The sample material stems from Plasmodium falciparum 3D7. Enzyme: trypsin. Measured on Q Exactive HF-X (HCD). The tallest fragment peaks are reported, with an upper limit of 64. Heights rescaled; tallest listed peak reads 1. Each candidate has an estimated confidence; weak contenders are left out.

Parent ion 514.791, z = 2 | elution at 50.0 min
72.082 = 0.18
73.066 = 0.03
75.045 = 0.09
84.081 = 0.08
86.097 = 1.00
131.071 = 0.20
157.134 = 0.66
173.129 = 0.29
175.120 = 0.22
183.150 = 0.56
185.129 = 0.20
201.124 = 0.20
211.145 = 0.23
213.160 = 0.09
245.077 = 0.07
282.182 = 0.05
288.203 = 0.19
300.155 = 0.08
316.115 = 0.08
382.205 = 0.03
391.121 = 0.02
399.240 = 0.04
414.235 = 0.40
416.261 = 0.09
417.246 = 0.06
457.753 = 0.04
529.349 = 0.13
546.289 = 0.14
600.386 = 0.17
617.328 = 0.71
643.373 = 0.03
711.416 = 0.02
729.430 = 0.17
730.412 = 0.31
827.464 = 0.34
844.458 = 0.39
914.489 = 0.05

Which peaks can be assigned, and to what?
175.120 → y1
288.203 → y2
416.261 → y3
529.349 → y4
600.386 → y5
729.430 → y6
844.458 → y7
185.129 → b2
300.155 → b3
399.240 → y3-NH3
711.416 → y6-H2O
157.134 → a2
245.077 → internal DE
316.115 → internal DEA
86.097 → immonium L/I

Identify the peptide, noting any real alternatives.
* ALDEAIQLR: very high

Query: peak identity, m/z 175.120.
That's y1 at m/z 175.120, in other words the last residue (R), charge 1+.

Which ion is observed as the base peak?
m/z 86.097: immonium L/I, the immonium ion of leucine or isoleucine.